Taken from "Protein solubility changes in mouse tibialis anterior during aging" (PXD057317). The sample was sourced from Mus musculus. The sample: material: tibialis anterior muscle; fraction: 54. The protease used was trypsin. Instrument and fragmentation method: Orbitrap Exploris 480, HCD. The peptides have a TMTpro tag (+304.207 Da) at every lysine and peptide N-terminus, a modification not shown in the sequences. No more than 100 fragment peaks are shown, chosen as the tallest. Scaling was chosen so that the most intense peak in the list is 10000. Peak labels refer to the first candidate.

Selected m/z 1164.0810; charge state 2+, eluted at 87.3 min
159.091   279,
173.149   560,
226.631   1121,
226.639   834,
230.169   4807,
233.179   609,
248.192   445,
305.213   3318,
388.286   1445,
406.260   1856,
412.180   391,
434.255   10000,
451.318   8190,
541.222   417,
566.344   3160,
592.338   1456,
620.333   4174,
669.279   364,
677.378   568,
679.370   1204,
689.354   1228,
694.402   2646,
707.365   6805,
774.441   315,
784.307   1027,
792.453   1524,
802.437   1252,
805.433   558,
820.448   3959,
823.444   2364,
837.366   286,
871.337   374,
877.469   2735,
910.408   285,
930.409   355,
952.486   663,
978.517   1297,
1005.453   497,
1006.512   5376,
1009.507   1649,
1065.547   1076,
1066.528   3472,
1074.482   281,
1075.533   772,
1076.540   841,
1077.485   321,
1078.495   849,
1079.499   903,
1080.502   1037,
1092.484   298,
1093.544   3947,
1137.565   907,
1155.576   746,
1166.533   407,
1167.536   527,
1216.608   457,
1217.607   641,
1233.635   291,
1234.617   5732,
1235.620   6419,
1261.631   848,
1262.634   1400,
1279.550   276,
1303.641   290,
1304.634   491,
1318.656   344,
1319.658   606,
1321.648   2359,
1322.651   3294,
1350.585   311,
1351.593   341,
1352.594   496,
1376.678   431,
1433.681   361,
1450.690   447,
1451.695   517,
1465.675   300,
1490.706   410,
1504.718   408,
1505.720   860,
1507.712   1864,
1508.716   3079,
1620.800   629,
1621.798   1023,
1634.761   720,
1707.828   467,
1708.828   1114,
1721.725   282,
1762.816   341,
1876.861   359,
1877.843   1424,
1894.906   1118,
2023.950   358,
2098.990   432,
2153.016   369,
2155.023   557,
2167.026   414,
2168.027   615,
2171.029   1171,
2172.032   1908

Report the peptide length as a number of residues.
16 residues in total.

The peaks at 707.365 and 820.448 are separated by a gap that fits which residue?
The difference is 113.083, which corresponds to leucine or isoleucine (L/I), residue mass 113.084.

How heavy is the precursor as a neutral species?
Applying (m/z − 1.00728) × 2 yields 2326.147 Da.

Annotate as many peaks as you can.
y(1) +K	451.318
y(2) +D	566.344
y(3) +Q	694.402
y(4) +E	823.444
y(5) +E	952.486
y(6) +G	1009.507
y(7) +G	1066.528
y(8) +A	1137.565
y(9) +P	1234.617
y(10) +S	1321.648
y(11) +E	1450.690
y(12) +G	1507.712
y(13) +L	1620.800
y(14) +S	1707.828
b(1) +E	434.255
b(2) +W	620.333
b(3) +S	707.365
b(4) +L	820.448
b(5) +G	877.469
b(6) +E	1006.512
b(7) +S	1093.544
b(9) +PA	1261.631
b(10) +G	1318.656
b(12) +GE	1504.718
y(3)-NH3	677.378
y(4)-H2O	805.433
y(9)-H2O	1216.608
y(10)-H2O	1303.641
y(10)-NH3	1304.634
b(3)-H2O	689.354
b(4)-H2O	802.437
b(7)-H2O	1075.533
a(1)	406.260
a(2)	592.338
a(3)	679.370
a(4)	792.453
a(6)	978.517
a(7)	1065.547
a(9)	1233.635
p-NH3++	1155.576
internal-PAGGE	412.180
internal-PAGGEE	541.222
immonium W	159.091
whole tag	305.213
b(7)-H2O 13C	1076.540
y(9)-H2O 13C	1217.607
y(9) 13C	1235.620
y(10) 13C	1322.651
y(11) 13C	1451.695
y(12) 13C	1508.716
y(13) 13C	1621.798

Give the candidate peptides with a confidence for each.
EWSLGESPAGGEEQDK (0.99)

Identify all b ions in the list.
b1, b2, b3, b4, b5, b6, b7, b9, b10 and b12.

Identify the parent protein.
Myosin-binding protein C, slow-type (Mybpc1, A0A571BEN1), residues 21 to 36.

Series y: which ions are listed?
y1, y2, y3, y4, y5, y6, y7, y8, y9, y10, y11, y12, y13 and y14.